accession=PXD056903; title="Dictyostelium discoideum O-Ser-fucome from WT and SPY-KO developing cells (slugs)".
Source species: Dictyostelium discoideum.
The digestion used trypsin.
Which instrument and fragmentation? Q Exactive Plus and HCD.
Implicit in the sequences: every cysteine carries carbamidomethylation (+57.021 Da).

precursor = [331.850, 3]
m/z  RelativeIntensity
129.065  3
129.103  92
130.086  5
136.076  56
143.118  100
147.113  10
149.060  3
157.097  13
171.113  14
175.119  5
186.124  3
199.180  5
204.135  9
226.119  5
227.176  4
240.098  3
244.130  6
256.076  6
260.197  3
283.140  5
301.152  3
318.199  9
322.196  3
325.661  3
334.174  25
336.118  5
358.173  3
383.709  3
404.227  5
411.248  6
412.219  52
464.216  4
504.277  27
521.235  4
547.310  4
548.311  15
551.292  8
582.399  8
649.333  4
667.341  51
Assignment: GIGVYGDKGK [firm, 99%]
Modifications: none; Formula: C44H72N12O14; Monoisotopic mass: 992.5291 Da; Intensity explained: 82%; Cleavages seen: 6 of 9; Observed mass: 992.528 Da; Stretches of unproven order: G1-I2, G6-K8
Fragment annotation: 129.103 = y1-H2O, 130.086 = y1-NH3, 136.076 = Imm-Y, 143.118 = a2, 147.113 = y1, 157.097 = internal-GV, 171.113 = b2, 186.124 = y2-H2O, 204.135 = y2, 244.130 = y5-NH3^2+, 301.152 = internal-GDK, 325.661 = y6-NH3^2+, 334.174 = y6^2+, 336.118 = internal-YGD, 358.173 = internal-GDKG, 383.709 = y7^2+, 412.219 = y8^2+, 464.216 = internal-YGDK, 504.277 = y5, 649.333 = y6-H2O, 667.341 = y6